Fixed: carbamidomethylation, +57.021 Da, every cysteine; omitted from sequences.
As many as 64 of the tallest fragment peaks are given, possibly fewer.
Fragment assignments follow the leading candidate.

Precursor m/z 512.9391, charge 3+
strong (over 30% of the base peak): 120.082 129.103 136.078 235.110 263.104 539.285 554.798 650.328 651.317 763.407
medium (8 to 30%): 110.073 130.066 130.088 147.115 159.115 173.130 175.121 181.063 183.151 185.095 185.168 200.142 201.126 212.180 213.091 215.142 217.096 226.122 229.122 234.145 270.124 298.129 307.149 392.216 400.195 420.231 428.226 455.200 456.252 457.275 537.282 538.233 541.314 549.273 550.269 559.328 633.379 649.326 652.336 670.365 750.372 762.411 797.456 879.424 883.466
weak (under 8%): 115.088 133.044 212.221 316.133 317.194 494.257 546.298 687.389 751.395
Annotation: 147.115 y1 | 234.145 y2 | 428.226 y4 | 541.314 y5 | 883.466 y8 | 554.798 y10 2+ | 316.133 b2 | 652.336 b11 2+ | 129.103 y1-H2O | 130.088 y1-NH3 | 751.395 y7-H2O | 750.372 b6-H2O | 110.073 H immonium
Candidate peptides: {"EWLPQNDLLGHSK": 0.90}
Modifications: none
Mass error: +14.4 ppm
Backbone bonds with an ion: 7 of 12
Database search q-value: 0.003
Measured neutral mass: 1535.795 Da
Peptide ends: one end was not made by the enzyme
Order not shown by the fragments: E1-W2, P4-Q5, N6-L8, G10-H11

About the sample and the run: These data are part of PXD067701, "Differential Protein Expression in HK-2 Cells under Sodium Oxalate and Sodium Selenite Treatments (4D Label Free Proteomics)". Source organism: Homo sapiens. Sample details: strain: HK-2; material: cells. The protease used was trypsin. Spectra from Q Exactive, fragmentation method HCD.